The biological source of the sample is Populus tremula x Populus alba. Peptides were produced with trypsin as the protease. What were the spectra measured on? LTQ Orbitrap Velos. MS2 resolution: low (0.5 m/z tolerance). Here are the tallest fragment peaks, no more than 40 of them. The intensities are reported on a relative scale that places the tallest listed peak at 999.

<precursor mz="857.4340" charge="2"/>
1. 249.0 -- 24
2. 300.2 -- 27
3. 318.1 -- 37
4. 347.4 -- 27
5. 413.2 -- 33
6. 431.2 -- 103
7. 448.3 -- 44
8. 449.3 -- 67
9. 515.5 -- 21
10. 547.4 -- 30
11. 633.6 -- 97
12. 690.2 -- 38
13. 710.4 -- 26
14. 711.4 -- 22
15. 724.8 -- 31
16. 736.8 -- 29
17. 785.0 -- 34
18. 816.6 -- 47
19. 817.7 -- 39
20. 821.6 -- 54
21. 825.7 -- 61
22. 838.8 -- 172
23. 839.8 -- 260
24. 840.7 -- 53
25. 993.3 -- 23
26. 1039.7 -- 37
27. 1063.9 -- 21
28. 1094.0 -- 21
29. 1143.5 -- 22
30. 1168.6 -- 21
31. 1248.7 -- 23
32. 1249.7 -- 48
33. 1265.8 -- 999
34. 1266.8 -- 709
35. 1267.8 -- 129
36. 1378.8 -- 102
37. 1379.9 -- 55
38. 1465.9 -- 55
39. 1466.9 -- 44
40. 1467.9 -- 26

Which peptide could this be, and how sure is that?
M(+15.99)TSLPETDLYVTISK
Match confidence: near certain, 99%

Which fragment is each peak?
347.4 [y3 +ISK]; 448.3 [y4 +T]; 547.4 [y5 +V]; 710.4 [y6 +Y]; 1039.7 [y9 +TDL]; 1168.6 [y10 +E]; 1265.8 [y11 +P]; 633.6 [y11++]; 1378.8 [y12 +L]; 1465.9 [y13 +S]; 449.3 [b4]; 318.1 [b3-H2O]; 431.2 [b4-H2O]; 1379.9 [y12 13C]; 1466.9 [y13 13C]

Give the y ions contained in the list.
y3, y4, y5, y6, y9, y10, y11, y12 and y13.